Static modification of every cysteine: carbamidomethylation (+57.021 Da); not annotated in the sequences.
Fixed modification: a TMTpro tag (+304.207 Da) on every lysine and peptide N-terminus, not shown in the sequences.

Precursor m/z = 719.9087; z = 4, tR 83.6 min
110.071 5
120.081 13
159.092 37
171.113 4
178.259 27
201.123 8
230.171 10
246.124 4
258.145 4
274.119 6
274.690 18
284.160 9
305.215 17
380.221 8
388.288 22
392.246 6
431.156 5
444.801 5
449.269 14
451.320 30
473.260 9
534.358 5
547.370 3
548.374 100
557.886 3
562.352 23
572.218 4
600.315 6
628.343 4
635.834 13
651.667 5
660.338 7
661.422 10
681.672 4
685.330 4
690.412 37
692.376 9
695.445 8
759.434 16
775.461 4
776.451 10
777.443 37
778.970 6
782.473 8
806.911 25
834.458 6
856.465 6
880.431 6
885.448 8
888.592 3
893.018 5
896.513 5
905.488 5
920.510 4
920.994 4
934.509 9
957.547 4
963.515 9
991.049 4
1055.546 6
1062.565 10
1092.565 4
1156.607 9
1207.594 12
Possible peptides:
  SGLQSWEDIDKLNSFPK	0.99
Mods: only the fixed ones
Elemental formula: C112[13C]21H209N25[15N]6O38
Calculated mass: 2875.5901 Da
Share of listed intensity explained: 66%
Protein: Tubulin-specific chaperone cofactor E-like protein (Tbcel, Q8C5W3)
Protein positions: 237-253
Order not shown by the fragments: D10-K11
Identified fragments: 451.320 is y1 +K; 548.374 is y2 +P; 274.690 is y2²⁺; 695.445 is y3 +F; 782.473 is y4 +S; 896.513 is y5 +N; 778.970 is y8²⁺ +DKL; 893.018 is y10²⁺ +DI; 957.547 is y11²⁺ +E; 392.246 is b1 +S; 449.269 is b2 +G; 562.352 is b3 +L; 690.412 is b4 +Q; 777.443 is b5 +S; 963.515 is b6 +W; 1092.565 is b7 +E; 1207.594 is b8 +D; 934.509 is b11²⁺ +IDK; 991.049 is b12²⁺ +L; 759.434 is b5-H2O; 1156.607 is b15-NH3²⁺; 534.358 is a3; 171.113 is internal GL; 246.124 is internal SW-CO; 274.119 is internal SW; 431.156 is internal WED; 661.422 is internal IDK; 775.461 is internal DKLN; 776.451 is internal DIDK; 120.081 is F immonium; 159.092 is W immonium; 305.215 is whole tag

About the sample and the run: The sample was prepared from Mus musculus. Experimental condition: material: heart. The digestion used trypsin. Fragmentation was carried out by HCD, with Orbitrap Fusion Lumos as the instrument.